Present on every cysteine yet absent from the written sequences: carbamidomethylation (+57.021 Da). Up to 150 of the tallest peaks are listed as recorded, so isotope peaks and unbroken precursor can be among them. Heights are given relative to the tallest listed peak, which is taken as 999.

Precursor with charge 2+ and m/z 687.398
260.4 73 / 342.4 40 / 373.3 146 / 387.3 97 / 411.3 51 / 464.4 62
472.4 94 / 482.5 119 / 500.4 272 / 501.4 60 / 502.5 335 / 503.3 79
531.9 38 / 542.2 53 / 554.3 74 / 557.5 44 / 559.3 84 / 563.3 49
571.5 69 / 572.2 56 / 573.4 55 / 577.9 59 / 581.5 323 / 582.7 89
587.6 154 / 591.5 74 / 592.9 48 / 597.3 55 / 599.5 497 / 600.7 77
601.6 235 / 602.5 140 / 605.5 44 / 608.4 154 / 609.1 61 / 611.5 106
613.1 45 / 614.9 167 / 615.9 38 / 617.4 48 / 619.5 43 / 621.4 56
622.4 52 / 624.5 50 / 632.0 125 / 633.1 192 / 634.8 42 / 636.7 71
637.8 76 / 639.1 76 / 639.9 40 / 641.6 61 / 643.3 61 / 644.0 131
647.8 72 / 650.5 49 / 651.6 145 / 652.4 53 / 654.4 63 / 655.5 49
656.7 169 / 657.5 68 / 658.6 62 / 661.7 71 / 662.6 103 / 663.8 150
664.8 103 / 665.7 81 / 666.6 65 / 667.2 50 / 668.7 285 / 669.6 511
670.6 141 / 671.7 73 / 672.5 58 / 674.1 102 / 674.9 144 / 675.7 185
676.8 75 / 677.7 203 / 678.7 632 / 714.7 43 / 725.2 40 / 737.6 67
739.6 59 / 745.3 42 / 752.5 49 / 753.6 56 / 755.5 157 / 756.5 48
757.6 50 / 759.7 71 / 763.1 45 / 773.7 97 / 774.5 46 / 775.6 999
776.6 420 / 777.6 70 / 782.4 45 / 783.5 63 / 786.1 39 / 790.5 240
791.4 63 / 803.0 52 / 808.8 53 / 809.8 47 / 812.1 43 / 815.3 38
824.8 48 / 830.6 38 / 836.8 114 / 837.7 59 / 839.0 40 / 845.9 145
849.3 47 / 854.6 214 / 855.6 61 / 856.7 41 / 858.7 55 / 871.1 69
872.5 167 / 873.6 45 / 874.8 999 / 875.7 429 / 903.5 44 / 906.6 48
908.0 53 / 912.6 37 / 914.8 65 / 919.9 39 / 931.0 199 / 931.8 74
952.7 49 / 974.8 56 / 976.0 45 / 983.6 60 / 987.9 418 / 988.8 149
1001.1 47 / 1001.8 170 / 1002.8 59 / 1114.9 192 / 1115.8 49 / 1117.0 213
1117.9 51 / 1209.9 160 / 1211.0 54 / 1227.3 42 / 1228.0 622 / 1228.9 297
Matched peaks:
ion	m/z
y2 +IK	260.4
y3 +L	373.3
y4 +E	502.5
y5 +V	601.6
y7 +SS	775.6
y8 +V	874.8
y9 +I	987.9
y10 +E	1117.0
b4	387.3
b5 +I	500.4
b6 +V	599.5
b8 +SS	773.7
b10 +VE	1001.8
b11 +L	1114.9
b12 +I	1228.0
b5-H2O	482.5
b6-H2O	581.5
b7-H2O	668.7
b8-H2O	755.5
b9-H2O	854.6
b12-H2O	1209.9
a5	472.4
precursor-H2O++	678.7
b5 isotope	501.4
y4 isotope	503.3
b6-H2O isotope	582.7
b8-H2O isotope	756.5
b8 isotope	774.5
y7 isotope	776.6
b9-H2O isotope	855.6
y8 isotope	875.7
y9 isotope	988.8
b10 isotope	1002.8
b11 isotope	1115.8
y10 isotope	1117.9
b12-H2O isotope	1211.0
b12 isotope	1228.9
Call: GTVEIVSSVELIK
Estimated confidence: firm
Calculated monoisotopic mass: 1372.7813 Da | Explained intensity: 51% | Backbone bonds with an ion: 9 of 12 | Observed mass: 1372.781 Da | Order not shown by the fragments: G1-V3

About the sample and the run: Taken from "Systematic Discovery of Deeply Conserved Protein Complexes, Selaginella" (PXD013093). Sampled organism(s): Selaginella moellendorffii. Recorded for this sample: run type: fraction series; material: green tissue; extract: native protein extract, size exclusion chromatography; fraction: SEC fraction 30. Enzyme used for proteolysis: trypsin. Instrument of acquisition: Orbitrap Fusion Lumos. Expect fragment mass errors of up to 0.5 m/z.